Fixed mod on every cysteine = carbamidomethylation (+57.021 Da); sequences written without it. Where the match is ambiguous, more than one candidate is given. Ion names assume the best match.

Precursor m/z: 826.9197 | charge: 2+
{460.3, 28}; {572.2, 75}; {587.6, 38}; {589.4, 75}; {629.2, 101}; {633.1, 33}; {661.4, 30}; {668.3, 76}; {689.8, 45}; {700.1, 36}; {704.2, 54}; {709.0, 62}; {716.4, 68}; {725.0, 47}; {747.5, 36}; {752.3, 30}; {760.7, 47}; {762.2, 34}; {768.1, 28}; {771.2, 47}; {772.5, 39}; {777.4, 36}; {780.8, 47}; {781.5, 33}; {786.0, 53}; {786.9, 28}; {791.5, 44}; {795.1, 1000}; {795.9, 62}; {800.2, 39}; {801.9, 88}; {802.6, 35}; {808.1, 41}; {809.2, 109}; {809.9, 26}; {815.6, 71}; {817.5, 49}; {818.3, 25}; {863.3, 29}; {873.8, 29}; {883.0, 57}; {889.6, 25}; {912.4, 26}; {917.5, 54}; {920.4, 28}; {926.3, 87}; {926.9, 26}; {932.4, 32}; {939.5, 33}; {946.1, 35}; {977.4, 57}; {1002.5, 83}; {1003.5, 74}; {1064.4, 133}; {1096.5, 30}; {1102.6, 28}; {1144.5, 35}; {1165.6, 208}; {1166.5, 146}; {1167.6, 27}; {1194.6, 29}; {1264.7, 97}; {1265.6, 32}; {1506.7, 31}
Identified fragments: 589.4 -> y5 | 704.2 -> y6 +D | 817.5 -> y7 +L | 1002.5 -> y9 +NA | 1165.6 -> y10 +Y | 1264.7 -> y11 +V | 1064.4 -> b10 | 1506.7 -> b14 | 572.2 -> y5-NH3 | 932.4 -> b9-NH3 | 1166.5 -> y10 isotope | 1265.6 -> y11 isotope
Likeliest peptide: GM(+15.99)LAVYNALDEQGKK [0.99]
Mods: oxidation on M2; Molecular formula: C71H117N19O24S; Calculated monoisotopic mass: 1651.8240 Da; Matched intensity: 24%; Cleavages seen: 7 of 14; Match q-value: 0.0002

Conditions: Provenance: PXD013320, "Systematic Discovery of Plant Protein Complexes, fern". The biological material was derived from Ceratopteris richardii. The sample: run type: fraction series; material: frond extract; extract: native extract, size exclusion chromatography. The protein sample was treated with trypsin for digestion. MS instrument: Orbitrap Fusion. Expect fragment mass errors of up to 0.5 m/z.